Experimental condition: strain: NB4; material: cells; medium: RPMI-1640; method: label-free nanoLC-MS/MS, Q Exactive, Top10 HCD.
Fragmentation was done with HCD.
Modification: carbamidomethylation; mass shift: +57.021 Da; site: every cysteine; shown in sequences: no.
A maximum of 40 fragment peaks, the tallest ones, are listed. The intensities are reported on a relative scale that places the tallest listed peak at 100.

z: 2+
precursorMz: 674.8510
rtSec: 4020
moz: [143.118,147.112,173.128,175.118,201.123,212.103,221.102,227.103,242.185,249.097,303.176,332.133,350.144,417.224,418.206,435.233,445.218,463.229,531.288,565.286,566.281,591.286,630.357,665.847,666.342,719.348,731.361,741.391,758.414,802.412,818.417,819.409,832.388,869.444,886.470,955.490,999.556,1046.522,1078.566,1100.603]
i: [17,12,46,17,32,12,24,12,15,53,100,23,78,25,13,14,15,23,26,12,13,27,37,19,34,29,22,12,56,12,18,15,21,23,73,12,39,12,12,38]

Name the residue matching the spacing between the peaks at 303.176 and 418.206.
The interval measures 115.030 and matches aspartate (D), residue mass 115.027.

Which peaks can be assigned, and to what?
y2 (303.176) | b3 (350.144) | y7 (886.470) | y6 (758.414) | b2 (249.097) | y8 (999.556) | y9 (1100.603) | y5 (630.357) | parent-NH3^2 (666.342) | b6 (719.348) | b5 (591.286) | y4 (531.288) | a2 (221.102) | y7-NH3 (869.444) | b3-H2O (332.133) | b4 (463.229) | parent-H2O^2 (665.847) | b7 (818.417) | y1 (175.118) | b4-H2O (445.218) | a4 (435.233) | y3 (418.206) | b9 (1046.522) | y6-NH3 (741.391)

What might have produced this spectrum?
[-17.0265]-QHTLQQVLDQR, 99%

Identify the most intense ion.
It is y2 at m/z 303.176: the last 2 residues (QR), charge 1+.